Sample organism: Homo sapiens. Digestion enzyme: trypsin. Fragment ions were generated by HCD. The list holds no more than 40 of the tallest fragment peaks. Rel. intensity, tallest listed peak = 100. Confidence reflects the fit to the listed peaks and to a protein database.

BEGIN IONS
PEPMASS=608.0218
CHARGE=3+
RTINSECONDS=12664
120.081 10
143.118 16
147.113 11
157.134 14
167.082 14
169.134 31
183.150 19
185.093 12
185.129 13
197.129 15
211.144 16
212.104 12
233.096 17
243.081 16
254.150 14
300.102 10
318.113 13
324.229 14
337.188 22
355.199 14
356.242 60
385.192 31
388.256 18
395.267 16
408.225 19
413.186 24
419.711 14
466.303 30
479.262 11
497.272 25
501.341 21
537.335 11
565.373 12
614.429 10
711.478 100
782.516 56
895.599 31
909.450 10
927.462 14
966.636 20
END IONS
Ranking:
* EMGLPVGTAAIAPIIAAVK, firm, 99%
Modifications: none; Chemical formula: C83H144N20O23S; Protein match: Zinc phosphodiesterase ELAC protein 2 (ELAC2, Q9BQ52); Precursor neutral mass: 1821.044 Da; Stretches of unproven order: E1-G3, L4-A9, A16-V18
Peak assignments: {"y1": 147.113, "internal AI-CO": 157.134, "internal PV-CO": 169.134, "internal LP-CO": 183.150, "internal AI": 185.129, "internal PV": 197.129, "internal LP": 211.144, "a2": 233.096, "b2-H2O": 243.081, "internal PVG": 254.150, "b3-H2O": 300.102, "b3": 318.113, "internal PII": 324.229, "internal PVGT": 355.199, "y7^2": 356.242, "y4": 388.256, "internal IAPI": 395.267, "b4-H2O": 413.186, "internal PIIAA": 466.303, "internal PVGTAA": 497.272, "y5": 501.341, "internal PIIAAV": 565.373, "y6": 614.429, "y7": 711.478, "y8": 782.516, "y9": 895.599, "b10-H2O": 909.450, "b10": 927.462, "y10": 966.636}